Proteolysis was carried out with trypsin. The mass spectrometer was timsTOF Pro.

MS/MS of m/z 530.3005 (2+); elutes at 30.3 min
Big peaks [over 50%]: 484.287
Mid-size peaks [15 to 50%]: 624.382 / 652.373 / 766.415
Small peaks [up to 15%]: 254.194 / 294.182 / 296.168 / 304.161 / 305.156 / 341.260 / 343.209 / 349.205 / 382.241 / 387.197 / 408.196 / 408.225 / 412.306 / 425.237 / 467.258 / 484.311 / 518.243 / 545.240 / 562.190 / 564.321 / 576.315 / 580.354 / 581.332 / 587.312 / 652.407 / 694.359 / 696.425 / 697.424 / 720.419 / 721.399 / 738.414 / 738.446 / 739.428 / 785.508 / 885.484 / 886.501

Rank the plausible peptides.
LRVDPANFK
Reliability: 0.98

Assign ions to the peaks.
- y2, 294.182
- y3, 408.225
- y5, 576.315
- b4, 484.287
- b5, 581.332
- b6, 652.373
- b7, 766.415
- y7-NH3++, 387.197
- b4-NH3, 467.258
- b5-NH3, 564.321
- a3, 341.260
- a6, 624.382